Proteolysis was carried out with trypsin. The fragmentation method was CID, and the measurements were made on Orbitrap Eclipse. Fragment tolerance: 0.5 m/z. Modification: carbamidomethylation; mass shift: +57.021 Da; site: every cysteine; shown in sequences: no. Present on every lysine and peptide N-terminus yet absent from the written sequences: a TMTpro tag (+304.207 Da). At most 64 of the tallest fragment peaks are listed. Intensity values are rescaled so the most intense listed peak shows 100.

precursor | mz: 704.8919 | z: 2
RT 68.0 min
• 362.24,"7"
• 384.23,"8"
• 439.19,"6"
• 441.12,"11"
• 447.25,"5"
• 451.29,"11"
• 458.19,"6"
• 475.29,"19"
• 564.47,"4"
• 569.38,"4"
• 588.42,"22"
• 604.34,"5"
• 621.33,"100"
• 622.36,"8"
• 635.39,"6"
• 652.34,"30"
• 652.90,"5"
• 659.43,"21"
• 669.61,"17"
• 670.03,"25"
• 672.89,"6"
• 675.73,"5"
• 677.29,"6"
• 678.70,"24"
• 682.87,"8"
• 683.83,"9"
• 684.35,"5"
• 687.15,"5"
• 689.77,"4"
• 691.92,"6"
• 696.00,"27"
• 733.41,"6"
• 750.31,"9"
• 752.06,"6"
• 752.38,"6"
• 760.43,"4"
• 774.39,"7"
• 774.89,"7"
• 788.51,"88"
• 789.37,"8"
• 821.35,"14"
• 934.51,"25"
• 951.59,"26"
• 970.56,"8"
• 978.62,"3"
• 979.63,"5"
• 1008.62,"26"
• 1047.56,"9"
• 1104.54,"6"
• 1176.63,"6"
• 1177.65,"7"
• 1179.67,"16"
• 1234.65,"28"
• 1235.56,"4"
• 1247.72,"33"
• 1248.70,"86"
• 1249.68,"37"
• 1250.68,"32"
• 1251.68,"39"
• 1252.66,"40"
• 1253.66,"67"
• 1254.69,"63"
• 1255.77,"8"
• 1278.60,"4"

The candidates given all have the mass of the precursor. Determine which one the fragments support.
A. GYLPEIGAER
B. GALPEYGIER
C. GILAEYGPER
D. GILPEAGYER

C, GILAEYGPER.

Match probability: 99%
Fragment matches:
621.33  y5
788.51  b5
1234.65  b9
696.00  precursor-18^2
951.59  b6
1008.62  b7
934.51  y8
588.42  b3
659.43  b4
475.29  b2
821.35  y7
750.31  y6
1047.56  y9
622.36  y5 13C
789.37  b5 13C
384.23  y3-17
362.24  b1
458.19  y4
733.41  y6-17
604.34  y5-17
447.25  a2
1235.56  b9 13C